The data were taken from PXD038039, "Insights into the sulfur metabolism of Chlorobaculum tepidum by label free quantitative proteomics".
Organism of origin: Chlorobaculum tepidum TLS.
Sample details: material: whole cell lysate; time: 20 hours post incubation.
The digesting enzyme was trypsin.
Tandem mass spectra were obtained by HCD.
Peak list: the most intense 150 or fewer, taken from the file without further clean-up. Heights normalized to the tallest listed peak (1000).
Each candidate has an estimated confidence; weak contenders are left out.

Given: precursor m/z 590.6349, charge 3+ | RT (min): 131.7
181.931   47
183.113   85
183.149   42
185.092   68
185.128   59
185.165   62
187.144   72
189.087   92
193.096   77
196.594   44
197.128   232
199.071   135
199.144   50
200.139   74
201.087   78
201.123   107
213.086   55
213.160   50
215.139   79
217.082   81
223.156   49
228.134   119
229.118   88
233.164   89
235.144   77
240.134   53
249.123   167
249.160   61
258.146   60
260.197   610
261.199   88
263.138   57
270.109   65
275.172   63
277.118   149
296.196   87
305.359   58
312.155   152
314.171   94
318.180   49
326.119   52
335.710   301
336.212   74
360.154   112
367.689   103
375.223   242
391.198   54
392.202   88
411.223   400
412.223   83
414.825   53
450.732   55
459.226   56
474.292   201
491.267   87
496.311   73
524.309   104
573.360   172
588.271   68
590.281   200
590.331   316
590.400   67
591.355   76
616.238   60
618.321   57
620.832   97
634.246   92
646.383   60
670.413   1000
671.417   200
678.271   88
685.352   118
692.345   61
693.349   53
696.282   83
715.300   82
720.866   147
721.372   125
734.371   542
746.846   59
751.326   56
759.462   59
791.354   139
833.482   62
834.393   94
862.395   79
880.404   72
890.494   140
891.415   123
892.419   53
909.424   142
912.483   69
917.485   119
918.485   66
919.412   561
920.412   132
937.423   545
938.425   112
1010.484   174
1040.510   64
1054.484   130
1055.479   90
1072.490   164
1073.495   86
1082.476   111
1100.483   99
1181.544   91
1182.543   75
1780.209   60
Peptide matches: {"ESIAEGSLAGYPVVDLK with a sodium ion in place of a proton (+21.982 Da) (unlocalised)": "90%"}
Source protein: Elongation factor G (fusA-2, Q8KG26)
Position in protein: 545-561
Neutral mass: 1768.883 Da
Fragment assignments:
183.113: int. SI-H2O
185.128: int. IA
189.087: a2
197.128: int. PV
199.071: b2-H2O
199.144: int. VV
201.123: int. SI
217.082: b2
229.118: int. DL
240.134: int. GSL-H2O
258.146: int. GSL
260.197: y2
261.199: y2+i
296.196: int. PVV
312.155: b3-H2O
314.171: int. VVD
335.710: y6²⁺
336.212: y6²⁺+i
375.223: y3
411.223: int. PVVD
412.223: int. PVVD+i
474.292: y4
524.309: int. PVVDL
573.360: y5
670.413: y6
671.417: y6+i
678.271: b7-H2O
685.352: y13²⁺
696.282: b7
720.866: y14²⁺
721.372: y14²⁺+i
791.354: b8-H2O
833.482: y7
862.395: b9-H2O
880.404: b9
890.494: y8
909.424: a10
919.412: b10-H2O
920.412: b10-H2O+i
937.423: b10
938.425: b10+i
1072.490: a11
1073.495: a11+i
1082.476: b11-H2O
1100.483: b11